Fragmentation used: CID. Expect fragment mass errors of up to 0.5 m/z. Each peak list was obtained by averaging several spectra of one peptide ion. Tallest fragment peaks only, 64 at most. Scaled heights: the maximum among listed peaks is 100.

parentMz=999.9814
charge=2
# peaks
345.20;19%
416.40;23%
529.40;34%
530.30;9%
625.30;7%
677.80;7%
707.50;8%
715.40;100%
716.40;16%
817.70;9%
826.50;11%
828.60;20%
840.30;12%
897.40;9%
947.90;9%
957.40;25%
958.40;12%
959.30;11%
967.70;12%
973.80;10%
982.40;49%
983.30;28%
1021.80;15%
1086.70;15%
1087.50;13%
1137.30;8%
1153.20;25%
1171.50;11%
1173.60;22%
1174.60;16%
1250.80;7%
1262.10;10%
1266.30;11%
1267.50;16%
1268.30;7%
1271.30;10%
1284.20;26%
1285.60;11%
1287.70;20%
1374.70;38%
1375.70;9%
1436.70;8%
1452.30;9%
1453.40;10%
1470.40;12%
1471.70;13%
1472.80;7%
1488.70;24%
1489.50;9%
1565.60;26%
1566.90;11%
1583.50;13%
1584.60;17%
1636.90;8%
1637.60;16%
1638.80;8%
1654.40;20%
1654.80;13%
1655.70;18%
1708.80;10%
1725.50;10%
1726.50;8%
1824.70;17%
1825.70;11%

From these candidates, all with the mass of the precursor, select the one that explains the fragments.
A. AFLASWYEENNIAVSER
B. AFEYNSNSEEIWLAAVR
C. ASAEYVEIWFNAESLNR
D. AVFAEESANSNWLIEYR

AFEYNSNSEEIWLAAVR, choice B.

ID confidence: 99%
Peak annotations: y3 = 345.20 | y4 = 416.40 | y5 = 529.40 | y5 isotope = 530.30 | b5 = 625.30 | y6 = 715.40 | y6 isotope = 716.40 | b7 or y14^2 = 826.50 | y7 = 828.60 | y8 = 957.40 | y8 isotope = 958.40 | y9 = 1086.70 | y9 isotope = 1087.50 | b10 = 1171.50 | y10 = 1173.60 | y10 isotope = 1174.60 | b11-17 = 1267.50 | b11-17 isotope = 1268.30 | y11 = 1287.70 | y12 = 1374.70 | y12 isotope = 1375.70 | b12 = 1470.40 | y13-17 = 1471.70 | y13-17 isotope = 1472.80 | y13 = 1488.70 | y13 isotope = 1489.50 | b13-18 = 1565.60 | b13 = 1583.50 | b14-17 = 1637.60 | b14 = 1654.80 | b15-17 = 1708.80 | b16 = 1824.70 | b16 isotope = 1825.70